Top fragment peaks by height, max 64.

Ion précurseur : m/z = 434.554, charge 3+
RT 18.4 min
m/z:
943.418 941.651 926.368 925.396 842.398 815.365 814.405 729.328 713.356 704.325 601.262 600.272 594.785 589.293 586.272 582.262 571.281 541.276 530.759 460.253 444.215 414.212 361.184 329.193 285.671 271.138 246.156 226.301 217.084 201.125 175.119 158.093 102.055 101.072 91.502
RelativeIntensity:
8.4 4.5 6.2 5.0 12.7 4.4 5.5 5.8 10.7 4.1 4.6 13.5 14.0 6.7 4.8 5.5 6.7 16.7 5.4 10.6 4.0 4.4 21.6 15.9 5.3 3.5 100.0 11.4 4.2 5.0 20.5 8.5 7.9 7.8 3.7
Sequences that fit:
* IQREADEVN(deam)AR, very high
Mods: deamidation on N9
Theoretical neutral mass: 1300.6371 Da
Intensity explained: 66%
Bonds covered: 8 of 10
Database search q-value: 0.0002
Observed mass: 1300.640 Da
Order taken from the database: R3-A5
What each peak is: 246.156 = y2, 361.184 = y3, 175.119 = y1, 594.785 = y10++, 842.398 = b7, 713.356 = b6, 460.253 = y4, 158.093 = y1-NH3, 102.055 = E immonium, 101.072 = Q immonium, 589.293 = y5, 571.281 = y5-H2O, 814.405 = a7, 530.759 = y9++, 586.272 = y10-NH3++, 414.212 = int. QRE, 704.325 = y6

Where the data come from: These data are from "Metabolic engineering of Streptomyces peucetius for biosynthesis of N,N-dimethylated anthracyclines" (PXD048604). The biological material was derived from Streptomyces peucetius subsp. caesius. Protease used: trypsin. Instrument: Q Exactive HF; fragmentation: HCD.